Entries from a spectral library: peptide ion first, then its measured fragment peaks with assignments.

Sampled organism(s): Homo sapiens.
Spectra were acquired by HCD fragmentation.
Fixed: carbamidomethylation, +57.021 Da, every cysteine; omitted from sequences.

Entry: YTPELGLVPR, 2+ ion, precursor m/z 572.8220
101.071 | 9
102.055 | 3 (imm E)
110.071 | 13
112.087 | 2 (imm R-NH3)
115.087 | 4
120.081 | 14
127.087 | 3
129.102 | 22
130.086 | 3
133.061 | 2
136.076 | 49 (imm Y)
143.117 | 2 (internal LG-CO)
147.113 | 7
155.081 | 2
158.092 | 3 (y1-NH3)
159.092 | 2
159.113 | 9
171.113 | 3 (internal LG)
172.109 | 4
173.128 | 3
175.119 | 18 (y1)
181.097 | 8 (internal TP-H2O)
183.114 | 2
185.164 | 3
187.108 | 3
192.102 | 62
197.128 | 2 (internal VP)
199.108 | 62 (internal TP)
201.123 | 7
202.085 | 7
209.092 | 2 (internal PE-H2O)
213.087 | 3
215.139 | 6
227.102 | 92 (internal PE)
231.094 | 2
237.123 | 38 (a2)
244.092 | 7
244.130 | 3
255.144 | 24 (y2-NH3)
265.118 | 11 (b2)
272.171 | 21 (y2)
276.167 | 2
340.186 | 14 (internal PEL)
371.238 | 10 (y3)
397.207 | 3 (internal PELG)
440.767 | 15 (y8++)
482.295 | 6
484.324 | 9 (y4)
510.291 | 4 (internal PELGL)
541.345 | 76 (y5)
543.278 | 2
595.283 | 3
604.321 | 2
654.429 | 100 (y6)
655.333 | 2
658.802 | 3
692.335 | 3
717.397 | 3
729.131 | 2
747.366 | 2
765.454 | 7 (y7-H2O)
783.469 | 40 (y7)
880.523 | 85 (y8)
901.533 | 2
Match confidence: 99%

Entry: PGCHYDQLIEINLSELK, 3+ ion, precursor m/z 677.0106
101.072 | 4 (imm Q)
102.055 | 4 (imm E)
129.103 | 3 (y1-H2O)
130.087 | 5 (y1-NH3)
136.076 | 5 (imm Y)
147.077 | 4
147.114 | 6 (y1)
197.130 | 3
199.181 | 3
215.140 | 8 (internal IE-CO)
228.135 | 5 (internal IN)
243.135 | 7 (internal IE)
260.198 | 8 (y2)
278.118 | 3
287.116 | 4 (a3)
339.167 | 6
357.177 | 7 (internal DQL)
365.635 | 14 (b6++)
374.149 | 7
389.238 | 5 (y3)
400.199 | 7
407.156 | 3 (internal YDQ)
415.667 | 19
429.665 | 75 (b7++)
452.173 | 9 (b4)
463.204 | 3
463.698 | 7
470.263 | 3 (internal DQLI)
472.210 | 54
476.273 | 21 (y4)
477.202 | 4 (b8-H2O++)
477.694 | 8 (b8-NH3++)
486.207 | 81 (b8++)
528.751 | 10
530.314 | 3
542.750 | 11 (b9++)
550.730 | 4
589.357 | 15 (y5)
593.273 | 4
598.762 | 3 (b10-NH3++)
607.272 | 26 (b10++)
615.234 | 6 (b5)
656.335 | 3
668.328 | 3
684.266 | 3
686.335 | 4
703.401 | 38 (y6)
712.256 | 5 (b6-H2O)
714.370 | 4
720.833 | 4 (b12++)
730.265 | 18 (b6)
816.486 | 55 (y7)
840.315 | 3 (b7-H2O)
858.325 | 50 (b7)
927.519 | 13 (y8-H2O)
943.408 | 5 (a8)
945.529 | 100 (y8)
953.403 | 4 (b8-H2O)
954.378 | 6 (b8-NH3)
971.408 | 71 (b8)
1058.614 | 41 (y9)
1084.493 | 10 (b9)
1171.697 | 7 (y10)
1213.535 | 9 (b10)
Match confidence: 99%

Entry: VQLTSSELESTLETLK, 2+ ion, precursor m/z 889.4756
129.102 | 4 (y1-H2O)
130.086 | 2 (y1-NH3)
136.076 | 2
147.113 | 7 (y1)
194.081 | 2
197.128 | 2 (internal LT-H2O)
200.140 | 3 (a2)
211.108 | 21 (b2-NH3)
213.160 | 3
214.155 | 2 (internal QL-CO)
215.139 | 6 (internal LT)
228.134 | 100 (b2)
242.150 | 6 (internal QL)
243.109 | 2
243.133 | 2 (internal EL)
260.197 | 3 (y2)
261.156 | 2
272.172 | 2
284.162 | 2
326.172 | 2
339.165 | 2
341.219 | 25 (b3)
361.244 | 6 (y3)
371.191 | 2
374.239 | 2
395.191 | 2
413.199 | 2
424.252 | 2 (b4-H2O)
442.268 | 10 (b4)
490.287 | 8 (y4)
500.235 | 4
503.243 | 6
511.286 | 2 (b5-H2O)
518.245 | 2
564.819 | 2
603.369 | 8 (y5)
653.287 | 2
704.415 | 8 (y6)
791.450 | 24 (y7)
830.940 | 10 (y15-H2O++)
880.469 | 5 (prec-H2O++)
920.497 | 21 (y8)
972.453 | 2
991.950 | 2
1018.535 | 3
1025.461 | 2
1026.473 | 2
1033.573 | 23 (y9)
1034.592 | 9
1043.513 | 2
1051.533 | 9
1115.555 | 2
1162.624 | 17 (y10)
1249.646 | 29 (y11)
1318.669 | 5 (y12-H2O)
1336.684 | 45 (y12)
1401.720 | 3
1402.686 | 2
1419.726 | 3 (y13-H2O)
1437.732 | 49 (y13)
1439.710 | 8
1532.797 | 5 (y14-H2O)
1550.817 | 47 (y14)
1552.797 | 9
Match confidence: 99%